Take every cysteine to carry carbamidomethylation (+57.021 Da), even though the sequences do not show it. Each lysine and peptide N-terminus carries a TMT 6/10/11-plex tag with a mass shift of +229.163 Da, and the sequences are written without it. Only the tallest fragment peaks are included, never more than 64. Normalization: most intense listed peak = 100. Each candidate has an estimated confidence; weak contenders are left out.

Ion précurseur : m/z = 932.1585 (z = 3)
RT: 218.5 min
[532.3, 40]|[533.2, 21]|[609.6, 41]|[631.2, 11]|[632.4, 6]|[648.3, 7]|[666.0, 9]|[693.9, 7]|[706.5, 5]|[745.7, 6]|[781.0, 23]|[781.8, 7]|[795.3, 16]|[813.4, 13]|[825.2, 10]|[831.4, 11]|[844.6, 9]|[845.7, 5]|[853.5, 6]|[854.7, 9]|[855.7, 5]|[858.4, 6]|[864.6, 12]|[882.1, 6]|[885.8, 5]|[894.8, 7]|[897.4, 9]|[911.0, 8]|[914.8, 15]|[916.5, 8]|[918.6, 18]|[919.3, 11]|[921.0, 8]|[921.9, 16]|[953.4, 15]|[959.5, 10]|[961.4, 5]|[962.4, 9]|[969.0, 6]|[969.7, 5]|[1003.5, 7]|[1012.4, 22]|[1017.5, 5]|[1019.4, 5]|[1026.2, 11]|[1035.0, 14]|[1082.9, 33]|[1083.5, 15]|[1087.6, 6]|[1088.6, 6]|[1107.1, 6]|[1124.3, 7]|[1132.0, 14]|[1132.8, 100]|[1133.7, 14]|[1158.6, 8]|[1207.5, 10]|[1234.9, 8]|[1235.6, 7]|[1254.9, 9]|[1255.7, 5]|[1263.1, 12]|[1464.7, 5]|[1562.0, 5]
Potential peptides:
1. RFDGALNVDLTEFQTNLVPYPR: confident, 99%
Modifications: only the fixed ones
Monoisotopic mass: 2793.4653 Da
Share of listed intensity explained: 35%
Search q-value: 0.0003
Stretches of unproven order: R1-D3, G4-L6, V8-D9, T11-E12, P19-R22
Fragment assignments:
[532.3, 40] = y4|[533.2, 21] = ?|[609.6, 41] = b9++|[631.2, 11] = y5|[632.4, 6] = ?|[648.3, 7] = b3|[666.0, 9] = b10++|[693.9, 7] = ?|[706.5, 5] = ?|[745.7, 6] = ?|[781.0, 23] = b12++|[781.8, 7] = ?|[795.3, 16] = ?|[813.4, 13] = ?|[825.2, 10] = ?|[831.4, 11] = ?|[844.6, 9] = ?|[845.7, 5] = ?|[853.5, 6] = ?|[854.7, 9] = b13++|[855.7, 5] = ?|[858.4, 6] = y7|[864.6, 12] = ?|[882.1, 6] = ?|[885.8, 5] = ?|[894.8, 7] = ?|[897.4, 9] = ?|[911.0, 8] = ?|[914.8, 15] = ?|[916.5, 8] = ?|[918.6, 18] = b14++|[919.3, 11] = ?|[921.0, 8] = ?|[921.9, 16] = ?|[953.4, 15] = y16++|[959.5, 10] = y8|[961.4, 5] = ?|[962.4, 9] = ?|[969.0, 6] = b15++|[969.7, 5] = ?|[1003.5, 7] = b7|[1012.4, 22] = ?|[1017.5, 5] = ?|[1019.4, 5] = ?|[1026.2, 11] = b16++|[1035.0, 14] = ?|[1082.9, 33] = b17++|[1083.5, 15] = ?|[1087.6, 6] = y9|[1088.6, 6] = ?|[1107.1, 6] = ?|[1124.3, 7] = ?|[1132.0, 14] = b18++ or y20++|[1132.8, 100] = ?|[1133.7, 14] = ?|[1158.6, 8] = ?|[1207.5, 10] = ?|[1234.9, 8] = ?|[1235.6, 7] = ?|[1254.9, 9] = ?|[1255.7, 5] = ?|[1263.1, 12] = ?|[1464.7, 5] = y12|[1562.0, 5] = ?

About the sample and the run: Organism of origin: Rattus norvegicus. Recorded for this sample: strain: Han Wistar (RjHan:WI); time: 12 weeks on diet; diet: CDAA and CSAA animals mixed in one TMT plex. Cleaved with trypsin. Setup: Orbitrap Fusion Lumos, CID. MS2 resolution: low (0.5 m/z tolerance).